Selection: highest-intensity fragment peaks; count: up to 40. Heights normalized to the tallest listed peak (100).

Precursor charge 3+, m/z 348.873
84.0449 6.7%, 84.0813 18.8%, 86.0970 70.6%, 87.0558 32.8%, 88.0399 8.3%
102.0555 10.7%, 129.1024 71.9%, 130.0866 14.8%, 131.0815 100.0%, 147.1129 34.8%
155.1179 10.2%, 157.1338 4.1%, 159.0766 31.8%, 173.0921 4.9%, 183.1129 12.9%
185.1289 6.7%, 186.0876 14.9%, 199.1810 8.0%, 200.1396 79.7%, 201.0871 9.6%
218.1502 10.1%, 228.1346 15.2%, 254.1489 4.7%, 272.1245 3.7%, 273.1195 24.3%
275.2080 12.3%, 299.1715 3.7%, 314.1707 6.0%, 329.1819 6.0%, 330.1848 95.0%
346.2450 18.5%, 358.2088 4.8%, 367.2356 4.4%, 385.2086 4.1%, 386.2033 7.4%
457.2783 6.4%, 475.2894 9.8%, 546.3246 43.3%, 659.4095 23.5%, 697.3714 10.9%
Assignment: SANLLAEAKK - firm
Monoisotopic mass: 1043.5975 Da | Explained intensity: 81% | From protein: Immunoglobulin G-binding protein A (spa, P38507) | Protein's organism: Staphylococcus aureus | Measured neutral mass: 1043.597 Da | Peptide ends: one end was not made by the enzyme | Order not shown by the fragments: S1-A2
Peak annotations:
84.0449,immonium E-H2O
84.0813,immonium K-NH3
86.0970,immonium L/I
87.0558,immonium N
102.0555,immonium E
129.1024,y1-H2O
130.0866,y1-NH3
131.0815,a2
147.1129,y1
157.1338,int. LA-CO
159.0766,b2
173.0921,int. AE-CO
185.1289,int. LA
186.0876,int. AN
200.1396,int. AK
201.0871,int. AE
228.1346,int. NL
272.1245,int. AEA
273.1195,b3
275.2080,y2
299.1715,int. ANL
314.1707,int. LAE
329.1819,int. EAK
346.2450,y3
358.2088,a4
385.2086,int. LAEA
386.2033,b4
457.2783,y4-H2O
475.2894,y4
546.3246,y5
659.4095,y6

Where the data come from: In terms of species, the sample is from Saccharomyces cerevisiae. Sample conditions: material: cell lysate; extract: GFP-Trap immunoprecipitate. Cleavage enzyme: trypsin. Mass spectrometer used: Q Exactive HF. Fragment peaks have been charge-reduced to 1+ wherever their charge could be determined.